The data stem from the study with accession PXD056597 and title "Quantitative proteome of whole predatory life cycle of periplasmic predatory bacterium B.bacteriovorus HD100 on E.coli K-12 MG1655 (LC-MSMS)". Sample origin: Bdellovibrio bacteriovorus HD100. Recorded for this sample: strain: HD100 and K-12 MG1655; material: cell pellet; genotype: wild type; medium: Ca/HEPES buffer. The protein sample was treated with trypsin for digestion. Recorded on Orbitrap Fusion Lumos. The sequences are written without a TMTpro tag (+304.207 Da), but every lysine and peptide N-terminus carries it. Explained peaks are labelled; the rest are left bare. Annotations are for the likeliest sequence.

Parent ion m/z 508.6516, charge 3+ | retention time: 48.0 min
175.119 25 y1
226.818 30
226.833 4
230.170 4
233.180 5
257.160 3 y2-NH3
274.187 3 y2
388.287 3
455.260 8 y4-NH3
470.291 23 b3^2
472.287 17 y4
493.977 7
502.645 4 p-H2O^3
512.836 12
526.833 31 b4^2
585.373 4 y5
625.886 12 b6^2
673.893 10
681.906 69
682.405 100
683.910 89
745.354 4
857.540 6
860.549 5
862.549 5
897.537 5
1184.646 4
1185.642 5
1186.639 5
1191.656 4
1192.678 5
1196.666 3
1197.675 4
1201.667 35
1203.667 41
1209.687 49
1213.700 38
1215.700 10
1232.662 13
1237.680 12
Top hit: SDKIPTVR
Probability: 99%
Monoisotopic mass: 1522.9328 Da
Precursor error: +0.1 ppm
Explained intensity: 18%
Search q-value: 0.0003
Species: Bdellovibrio bacteriovorus